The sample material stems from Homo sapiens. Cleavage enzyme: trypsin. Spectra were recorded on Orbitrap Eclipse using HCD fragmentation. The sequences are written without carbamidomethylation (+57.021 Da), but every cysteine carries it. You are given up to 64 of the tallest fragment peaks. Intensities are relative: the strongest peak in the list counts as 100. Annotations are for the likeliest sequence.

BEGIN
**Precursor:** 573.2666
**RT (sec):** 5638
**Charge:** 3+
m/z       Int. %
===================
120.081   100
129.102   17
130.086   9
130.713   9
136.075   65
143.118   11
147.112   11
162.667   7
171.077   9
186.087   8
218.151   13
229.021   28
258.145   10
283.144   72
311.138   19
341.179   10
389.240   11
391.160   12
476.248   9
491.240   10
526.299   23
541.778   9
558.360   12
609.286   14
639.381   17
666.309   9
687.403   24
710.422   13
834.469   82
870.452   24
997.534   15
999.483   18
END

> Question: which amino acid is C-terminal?
Lysine, written K.

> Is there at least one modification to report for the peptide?
Yes. Reportable: oxidation on M7.

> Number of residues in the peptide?
Peptide length = 15 residues.

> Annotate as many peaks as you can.
m/z 147.112: y1
m/z 389.240: y3
m/z 526.299: y4
m/z 639.381: y5
m/z 710.422: y6
m/z 870.452: y7
m/z 999.483: y8
m/z 609.286: y10^2
m/z 666.309: y11^2
m/z 129.102: y1-H2O
m/z 130.086: y1-NH3
m/z 258.145: y2-H2O
m/z 491.240: y8-H2O^2

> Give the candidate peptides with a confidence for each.
ESGLNAM(ox)ECALHLEK
Confidence in the match: 0.99